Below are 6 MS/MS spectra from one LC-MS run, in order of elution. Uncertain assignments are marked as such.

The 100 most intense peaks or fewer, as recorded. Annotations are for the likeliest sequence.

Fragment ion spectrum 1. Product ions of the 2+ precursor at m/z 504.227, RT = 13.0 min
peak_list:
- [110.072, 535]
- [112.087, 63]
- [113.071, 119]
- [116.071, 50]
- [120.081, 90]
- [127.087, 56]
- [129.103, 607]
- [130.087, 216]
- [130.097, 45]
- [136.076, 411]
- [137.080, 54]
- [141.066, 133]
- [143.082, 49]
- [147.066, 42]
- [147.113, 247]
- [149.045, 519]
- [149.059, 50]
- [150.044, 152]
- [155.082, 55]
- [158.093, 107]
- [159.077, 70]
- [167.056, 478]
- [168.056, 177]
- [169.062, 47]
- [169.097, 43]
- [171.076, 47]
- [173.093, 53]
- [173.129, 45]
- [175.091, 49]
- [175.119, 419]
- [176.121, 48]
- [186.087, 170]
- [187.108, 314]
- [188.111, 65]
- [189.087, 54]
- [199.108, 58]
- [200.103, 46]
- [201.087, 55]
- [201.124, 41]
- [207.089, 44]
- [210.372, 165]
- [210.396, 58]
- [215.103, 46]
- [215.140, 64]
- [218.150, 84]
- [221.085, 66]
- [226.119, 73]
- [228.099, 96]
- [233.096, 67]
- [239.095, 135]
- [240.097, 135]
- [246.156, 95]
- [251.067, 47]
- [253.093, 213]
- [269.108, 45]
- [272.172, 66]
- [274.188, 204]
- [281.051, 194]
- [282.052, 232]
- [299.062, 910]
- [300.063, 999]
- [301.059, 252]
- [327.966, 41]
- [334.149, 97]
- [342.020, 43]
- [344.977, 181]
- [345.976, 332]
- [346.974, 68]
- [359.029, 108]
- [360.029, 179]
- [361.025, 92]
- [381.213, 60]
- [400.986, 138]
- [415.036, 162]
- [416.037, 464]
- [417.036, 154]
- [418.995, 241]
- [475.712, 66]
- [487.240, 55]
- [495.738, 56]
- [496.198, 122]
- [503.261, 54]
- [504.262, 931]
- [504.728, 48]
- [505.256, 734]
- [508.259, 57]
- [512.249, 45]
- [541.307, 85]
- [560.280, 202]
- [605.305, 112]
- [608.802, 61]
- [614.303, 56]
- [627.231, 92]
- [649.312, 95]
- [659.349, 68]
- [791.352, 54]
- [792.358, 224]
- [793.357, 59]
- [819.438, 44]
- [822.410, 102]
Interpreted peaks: H immonium (110.072), a2+ (113.071), y1-H2O+ (129.103), y1-NH3+ (130.087), Y immonium (136.076), Y immonium M+1 (137.080), b2+ (141.066), y1+ (147.113), a3+ (200.103), y2-NH3+ (201.124), y2+ (218.150), b3+ (228.099), y3+ (381.213), b5+ (496.198), y4+ (512.249), b6+ (627.231), y5+ (649.312)
Interpretation: (+26)-GGSMHMYAK
Certainty: 0.60
Close rivals: something unlisted (confidence 0.40)

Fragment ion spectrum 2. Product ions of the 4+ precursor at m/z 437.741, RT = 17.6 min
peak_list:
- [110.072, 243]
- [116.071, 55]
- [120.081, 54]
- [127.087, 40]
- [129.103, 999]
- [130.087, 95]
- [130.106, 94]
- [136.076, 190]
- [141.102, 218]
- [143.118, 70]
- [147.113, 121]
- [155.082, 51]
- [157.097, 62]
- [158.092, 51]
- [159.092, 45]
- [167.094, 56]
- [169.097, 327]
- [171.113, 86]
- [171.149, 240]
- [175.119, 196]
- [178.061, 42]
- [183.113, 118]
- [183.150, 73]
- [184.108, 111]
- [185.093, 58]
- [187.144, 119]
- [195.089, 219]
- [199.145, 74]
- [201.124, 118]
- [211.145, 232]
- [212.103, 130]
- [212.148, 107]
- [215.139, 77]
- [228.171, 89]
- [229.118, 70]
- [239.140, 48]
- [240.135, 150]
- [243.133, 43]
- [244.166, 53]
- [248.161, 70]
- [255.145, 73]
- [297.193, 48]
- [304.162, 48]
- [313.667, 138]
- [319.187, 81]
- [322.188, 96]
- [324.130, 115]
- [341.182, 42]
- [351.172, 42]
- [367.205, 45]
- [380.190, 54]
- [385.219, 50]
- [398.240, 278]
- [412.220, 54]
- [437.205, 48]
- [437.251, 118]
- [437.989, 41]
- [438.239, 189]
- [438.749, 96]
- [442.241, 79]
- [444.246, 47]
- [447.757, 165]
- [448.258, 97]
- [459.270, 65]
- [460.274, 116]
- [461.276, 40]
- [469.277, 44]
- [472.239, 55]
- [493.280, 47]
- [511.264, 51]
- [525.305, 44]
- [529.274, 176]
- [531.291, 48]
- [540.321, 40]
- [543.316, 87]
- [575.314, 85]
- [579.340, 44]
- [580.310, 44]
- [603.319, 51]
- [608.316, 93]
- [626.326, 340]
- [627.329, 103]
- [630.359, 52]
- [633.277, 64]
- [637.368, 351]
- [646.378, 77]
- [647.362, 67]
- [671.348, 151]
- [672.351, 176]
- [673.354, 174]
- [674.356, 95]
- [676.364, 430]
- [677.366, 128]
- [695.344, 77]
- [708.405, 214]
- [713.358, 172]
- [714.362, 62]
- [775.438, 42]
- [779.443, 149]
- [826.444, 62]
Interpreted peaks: H immonium (110.072), y2-NH3++ (116.071), y1-H2O+ (129.103), y1-NH3+ (130.087), y1-H2O+ M+1 (130.106), y1+ (147.113), y3-H2O++ (184.108), b2-NH3+ (211.145), internal AGT(-h2o) (212.103), b2+ (228.171), y2+ (248.161), y6++ (313.667), y3-H2O+ (367.205), y3+ (385.219), y4+ (442.241), internal KLDS (444.246), internal PAGT(-h2o)AL (493.280), y5-H2O+ (511.264), b5-H2O+ (525.305), y5+ (529.274), b5+ (543.316), y13++ (603.319), y6-H2O+ (608.316), y6+ (626.326), y6+ M+1 (627.329), y7-H2O+ (695.344), y7+ (713.358), y7+ M+1 (714.362), y8+ (826.444)
Interpretation: VKLDSPAGT(-h2o)ALSPSGHTK
Certainty: 0.80
Close rivals: something unlisted (confidence 0.20)

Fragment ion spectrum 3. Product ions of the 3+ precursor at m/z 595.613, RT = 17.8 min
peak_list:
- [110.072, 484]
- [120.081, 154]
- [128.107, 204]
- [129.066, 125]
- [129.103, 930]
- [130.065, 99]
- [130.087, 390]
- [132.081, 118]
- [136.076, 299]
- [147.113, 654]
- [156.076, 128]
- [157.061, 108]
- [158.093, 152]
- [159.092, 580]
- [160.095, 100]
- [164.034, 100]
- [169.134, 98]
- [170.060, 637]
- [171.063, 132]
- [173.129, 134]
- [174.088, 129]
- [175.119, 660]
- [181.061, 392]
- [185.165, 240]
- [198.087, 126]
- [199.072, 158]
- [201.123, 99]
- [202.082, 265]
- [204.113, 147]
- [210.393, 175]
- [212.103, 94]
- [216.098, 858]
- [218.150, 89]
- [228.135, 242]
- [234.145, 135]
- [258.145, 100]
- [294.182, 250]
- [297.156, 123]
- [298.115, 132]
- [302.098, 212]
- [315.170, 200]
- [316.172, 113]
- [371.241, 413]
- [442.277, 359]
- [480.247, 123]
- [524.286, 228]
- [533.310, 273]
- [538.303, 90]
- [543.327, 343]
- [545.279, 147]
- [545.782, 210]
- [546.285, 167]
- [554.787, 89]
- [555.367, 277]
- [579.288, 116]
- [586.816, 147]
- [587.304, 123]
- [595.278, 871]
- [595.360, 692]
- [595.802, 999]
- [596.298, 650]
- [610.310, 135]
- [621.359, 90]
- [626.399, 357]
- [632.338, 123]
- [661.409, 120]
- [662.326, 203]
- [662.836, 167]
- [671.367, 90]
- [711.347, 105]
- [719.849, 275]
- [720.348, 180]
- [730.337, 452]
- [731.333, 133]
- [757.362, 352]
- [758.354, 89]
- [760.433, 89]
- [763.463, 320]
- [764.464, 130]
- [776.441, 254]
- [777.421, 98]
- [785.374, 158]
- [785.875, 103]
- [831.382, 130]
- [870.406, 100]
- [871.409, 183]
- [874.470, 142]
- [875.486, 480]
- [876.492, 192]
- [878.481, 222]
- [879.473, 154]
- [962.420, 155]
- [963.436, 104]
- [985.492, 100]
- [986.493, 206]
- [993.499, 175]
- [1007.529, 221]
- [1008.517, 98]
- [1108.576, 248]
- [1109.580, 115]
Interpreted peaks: H immonium (110.072), y1-NH3+ (158.093), y1+ (175.119), b2-H2O+ (198.087), b2-NH3+ (199.072), b2+ (216.098), y3+ (371.241), y4+ (442.277), y10-H2O++ (545.782), y10-H2O++ M+1 (546.285), y10++ (554.787), y5+ (555.367), y11-NH3++ (610.310), y6+ (626.399), y13++ (719.849), y13++ M+1 (720.348), y7+ (763.463), y7+ M+1 (764.464), y14++ (785.374), y14++ M+1 (785.875), y8+ (878.481), y9+ (1007.529), y10+ (1108.576), y10+ M+1 (1109.580)
Interpretation: SQMN(deam)SQTEDHALAPVR
Certainty: 0.85
Close rivals: SQMNSQ(deam)TEDHALAPVR (confidence 0.15)
Theoretical neutral mass: 1783.8159 Da
Matched intensity: 27%
Cleavages seen: 11 of 15

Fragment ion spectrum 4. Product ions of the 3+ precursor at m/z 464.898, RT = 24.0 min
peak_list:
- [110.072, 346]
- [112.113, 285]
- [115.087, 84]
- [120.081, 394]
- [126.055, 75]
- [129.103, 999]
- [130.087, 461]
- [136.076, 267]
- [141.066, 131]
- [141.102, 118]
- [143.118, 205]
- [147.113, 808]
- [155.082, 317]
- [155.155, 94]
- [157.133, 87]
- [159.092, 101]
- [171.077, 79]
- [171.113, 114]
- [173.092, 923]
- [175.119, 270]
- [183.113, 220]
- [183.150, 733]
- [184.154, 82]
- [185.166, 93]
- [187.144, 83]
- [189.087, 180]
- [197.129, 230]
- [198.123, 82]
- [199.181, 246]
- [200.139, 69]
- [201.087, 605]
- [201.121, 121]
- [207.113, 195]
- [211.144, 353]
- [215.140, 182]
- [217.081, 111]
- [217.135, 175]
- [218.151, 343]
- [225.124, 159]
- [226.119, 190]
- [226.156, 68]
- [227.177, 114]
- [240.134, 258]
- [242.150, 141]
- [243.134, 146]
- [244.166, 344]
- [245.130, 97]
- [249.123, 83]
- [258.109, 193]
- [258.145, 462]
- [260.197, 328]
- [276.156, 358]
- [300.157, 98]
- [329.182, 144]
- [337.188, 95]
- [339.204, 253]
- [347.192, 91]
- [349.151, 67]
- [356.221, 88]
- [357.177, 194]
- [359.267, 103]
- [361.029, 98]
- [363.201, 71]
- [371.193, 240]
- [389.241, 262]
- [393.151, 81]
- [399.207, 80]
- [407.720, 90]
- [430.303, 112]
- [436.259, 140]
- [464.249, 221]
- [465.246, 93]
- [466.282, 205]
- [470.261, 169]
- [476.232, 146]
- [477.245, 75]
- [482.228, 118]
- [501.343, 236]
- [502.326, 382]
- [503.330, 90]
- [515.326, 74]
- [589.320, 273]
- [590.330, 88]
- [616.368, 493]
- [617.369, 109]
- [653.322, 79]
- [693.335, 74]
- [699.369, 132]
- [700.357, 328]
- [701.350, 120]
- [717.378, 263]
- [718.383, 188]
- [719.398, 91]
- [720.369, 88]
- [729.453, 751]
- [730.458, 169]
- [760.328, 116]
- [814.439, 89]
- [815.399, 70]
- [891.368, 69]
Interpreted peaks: F immonium (120.081), y1-H2O+ (129.103), y1-NH3+ (130.087), y1+ (147.113), b2-H2O+ (198.123), y2-H2O+ (258.145), y2+ (276.156), b3+ (363.201), y3+ (389.241), b4+ (477.245), y4+ (502.326), y4+ M+1 (503.330), b7+ (760.328), b8+ (891.368)
Interpretation: KSFND(-h2o)DAMLIEK
Certainty: 0.45
Close rivals: KSFNDD(-h2o)AMLIEK (confidence 0.45); something unlisted (confidence 0.10)

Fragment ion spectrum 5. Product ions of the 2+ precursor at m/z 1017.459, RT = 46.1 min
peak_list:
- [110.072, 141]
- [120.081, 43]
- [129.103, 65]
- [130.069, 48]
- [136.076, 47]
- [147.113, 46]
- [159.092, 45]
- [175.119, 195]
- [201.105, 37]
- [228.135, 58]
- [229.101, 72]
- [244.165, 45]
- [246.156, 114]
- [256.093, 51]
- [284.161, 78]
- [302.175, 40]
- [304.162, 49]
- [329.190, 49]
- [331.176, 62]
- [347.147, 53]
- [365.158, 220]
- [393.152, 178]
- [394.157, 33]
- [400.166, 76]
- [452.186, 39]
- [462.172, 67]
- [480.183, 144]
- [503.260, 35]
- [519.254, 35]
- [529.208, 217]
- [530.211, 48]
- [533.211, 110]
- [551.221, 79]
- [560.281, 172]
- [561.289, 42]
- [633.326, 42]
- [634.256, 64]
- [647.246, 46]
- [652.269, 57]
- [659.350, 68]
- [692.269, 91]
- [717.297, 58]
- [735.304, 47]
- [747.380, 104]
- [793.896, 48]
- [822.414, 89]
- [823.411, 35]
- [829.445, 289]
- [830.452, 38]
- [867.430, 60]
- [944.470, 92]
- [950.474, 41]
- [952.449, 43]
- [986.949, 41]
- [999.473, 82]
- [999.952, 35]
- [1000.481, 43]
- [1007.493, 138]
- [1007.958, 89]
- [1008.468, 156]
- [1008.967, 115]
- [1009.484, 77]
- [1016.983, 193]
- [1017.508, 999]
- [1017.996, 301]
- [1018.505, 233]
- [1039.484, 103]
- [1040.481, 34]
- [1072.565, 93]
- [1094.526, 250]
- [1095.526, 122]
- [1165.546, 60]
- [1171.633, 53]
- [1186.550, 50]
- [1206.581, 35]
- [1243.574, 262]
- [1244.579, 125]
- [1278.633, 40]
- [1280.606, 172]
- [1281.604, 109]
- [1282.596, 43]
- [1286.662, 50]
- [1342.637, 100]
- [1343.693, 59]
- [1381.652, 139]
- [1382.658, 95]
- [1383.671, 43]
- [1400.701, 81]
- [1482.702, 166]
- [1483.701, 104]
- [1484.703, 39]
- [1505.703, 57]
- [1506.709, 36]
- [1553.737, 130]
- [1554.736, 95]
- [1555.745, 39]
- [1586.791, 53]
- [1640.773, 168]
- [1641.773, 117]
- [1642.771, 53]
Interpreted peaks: F immonium (120.081), a1+ (130.069), Y immonium (136.076), y1+ (175.119), a2+ (201.105), b2+ (229.101), y2+ (304.162), b4+ (400.166), y4+ (519.254), b5+ (529.208), b5+ M+1 (530.211), b6+ (692.269), y8+ (952.449), y9+ (1039.484), y9+ M+1 (1040.481), y10+ (1186.550), y11+ (1243.574), y11+ M+1 (1244.579), y12+ (1342.637), y13+ (1505.703), y13+ M+1 (1506.709)
Interpretation: (+26)-MAGNEYVGFSNATFQSER
Certainty: 0.85
Close rivals: something unlisted (confidence 0.15)
Theoretical neutral mass: 2032.8949 Da
Matched intensity: 18%
Cleavages seen: 11 of 17

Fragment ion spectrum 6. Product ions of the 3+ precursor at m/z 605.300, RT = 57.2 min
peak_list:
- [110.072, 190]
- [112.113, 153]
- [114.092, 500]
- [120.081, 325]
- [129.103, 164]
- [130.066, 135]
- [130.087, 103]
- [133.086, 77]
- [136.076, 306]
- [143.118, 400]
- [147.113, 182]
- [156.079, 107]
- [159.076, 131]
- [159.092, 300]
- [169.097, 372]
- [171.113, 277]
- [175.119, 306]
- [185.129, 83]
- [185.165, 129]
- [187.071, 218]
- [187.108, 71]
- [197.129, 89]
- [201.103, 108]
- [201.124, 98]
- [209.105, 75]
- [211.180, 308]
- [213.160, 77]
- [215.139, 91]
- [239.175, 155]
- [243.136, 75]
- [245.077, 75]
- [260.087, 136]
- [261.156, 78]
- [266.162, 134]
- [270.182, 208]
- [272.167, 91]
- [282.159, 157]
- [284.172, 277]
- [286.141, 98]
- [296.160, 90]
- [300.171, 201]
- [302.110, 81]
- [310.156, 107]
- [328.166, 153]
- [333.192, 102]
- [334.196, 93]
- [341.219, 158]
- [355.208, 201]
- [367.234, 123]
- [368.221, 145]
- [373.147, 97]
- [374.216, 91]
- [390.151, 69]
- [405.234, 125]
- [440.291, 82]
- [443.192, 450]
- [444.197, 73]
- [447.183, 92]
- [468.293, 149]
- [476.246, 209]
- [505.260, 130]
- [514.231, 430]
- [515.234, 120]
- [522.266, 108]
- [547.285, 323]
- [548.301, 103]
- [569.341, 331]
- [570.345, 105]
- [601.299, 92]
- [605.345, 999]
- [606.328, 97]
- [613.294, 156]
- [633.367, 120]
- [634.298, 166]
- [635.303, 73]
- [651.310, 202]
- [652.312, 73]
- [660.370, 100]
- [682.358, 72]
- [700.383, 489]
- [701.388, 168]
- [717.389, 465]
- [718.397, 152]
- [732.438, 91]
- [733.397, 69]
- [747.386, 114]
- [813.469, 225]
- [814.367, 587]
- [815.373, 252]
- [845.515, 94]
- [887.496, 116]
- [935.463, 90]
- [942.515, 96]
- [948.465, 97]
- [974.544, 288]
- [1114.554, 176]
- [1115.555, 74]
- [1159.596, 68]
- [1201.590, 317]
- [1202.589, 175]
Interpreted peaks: H immonium (110.072), a1+ (114.092), y1-H2O+ (129.103), y1-NH3+ (130.087), y1+ (147.113), W immonium (159.092), internal SGD (260.087), y2-H2O+ (266.162), y2+ (284.172), internal DAV (286.141), a2+ (300.171), b2-H2O+ (310.156), b2+ (328.166), y3+ (355.208), b3+ (443.192), b3+ M+1 (444.197), y4+ (468.293), b4+ (514.231), b4+ M+1 (515.234), y5+ (569.341), y5+ M+1 (570.345), y11++ (601.299), b5+ (613.294), y6+ (700.383), y6+ M+1 (701.388), y7+ (813.469), y8+ (942.515), y10+ (1114.554), y10+ M+1 (1115.555), y11+ (1201.590), y11+ M+1 (1202.589)
Interpretation: (ac)-VWDAVSGDELMTLAHK
Certainty: 0.90
Theoretical neutral mass: 1812.8716 Da
Matched intensity: 36%
Cleavages seen: 13 of 15

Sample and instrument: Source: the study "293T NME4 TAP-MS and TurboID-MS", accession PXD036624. The sample material stems from Homo sapiens. Sample conditions: strain: HEK293T; material: cells; treatment: bait: NME4. The proteins had been digested by trypsin. Which instrument and fragmentation? Q Exactive HF and HCD.